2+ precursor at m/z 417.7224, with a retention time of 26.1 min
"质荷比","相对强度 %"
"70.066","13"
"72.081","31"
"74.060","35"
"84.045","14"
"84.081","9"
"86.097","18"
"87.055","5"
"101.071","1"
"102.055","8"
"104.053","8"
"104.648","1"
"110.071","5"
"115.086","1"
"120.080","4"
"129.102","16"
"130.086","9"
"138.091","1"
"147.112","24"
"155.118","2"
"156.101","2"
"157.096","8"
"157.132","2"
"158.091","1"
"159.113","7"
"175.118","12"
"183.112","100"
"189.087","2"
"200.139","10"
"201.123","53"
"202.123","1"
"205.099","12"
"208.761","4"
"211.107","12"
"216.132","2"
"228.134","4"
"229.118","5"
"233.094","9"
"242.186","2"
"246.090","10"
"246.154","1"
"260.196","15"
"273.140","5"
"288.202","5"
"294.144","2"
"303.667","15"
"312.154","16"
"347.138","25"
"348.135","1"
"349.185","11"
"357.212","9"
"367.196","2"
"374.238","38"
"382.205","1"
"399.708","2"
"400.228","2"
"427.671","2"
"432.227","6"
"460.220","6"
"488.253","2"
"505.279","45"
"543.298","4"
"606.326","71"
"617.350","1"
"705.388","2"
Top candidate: EVTMNIK [confident, 99%]
Modifications: none
Molecular formula: C35H63N9O12S
Monoisotopic mass: 833.4317 Da
Mass error: -1.7 ppm
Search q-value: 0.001
Stretches of unproven order: none
Ion assignments: 606.326 -> y5; 201.123 -> a2; 505.279 -> y4; 374.238 -> y3; 74.060 -> immonium T; 72.081 -> immonium V; 347.138 -> TMN internal; 147.112 -> y1; 86.097 -> immonium L/I; 312.154 -> b3-H2O; 129.102 -> y1-H2O; 303.667 -> y5^2+; 260.196 -> y2; 84.045 -> immonium E-H2O; 211.107 -> b2-H2O; 205.099 -> TM-CO internal; 200.139 -> NI-CO internal; 246.090 -> MN internal; 130.086 -> y1-NH3; 357.212 -> y3-NH3; 84.081 -> immonium K-NH3; 233.094 -> TM internal; 102.055 -> a1; 104.053 -> immonium M; 460.220 -> TMNI internal; 87.055 -> immonium N; 229.118 -> b2; 228.134 -> NI internal; 488.253 -> y4-NH3; 705.388 -> y6; 242.186 -> y2-H2O

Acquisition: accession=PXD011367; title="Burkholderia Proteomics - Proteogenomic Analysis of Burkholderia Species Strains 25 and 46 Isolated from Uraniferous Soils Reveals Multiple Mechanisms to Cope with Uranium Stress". The sample material stems from Burkholderia sp. H5.7(2011). Cell pellets lysed in SDS buffer with freeze-thaw and bead beating; SDS-PAGE lanes cut into four sections, in-gel trypsin digestion; nanoLC C18 60 min gradient, Q Exactive HF data-dependent MS/MS; three technical replicates. The sample: strain: SRS-46; genome: SAMN08567954; material: cells; treatment: untreated (no uranium); dose: 0 µM uranium; time: 1 day; medium: 4 M medium with 0.04% yeast extract. The digest was prepared with trypsin.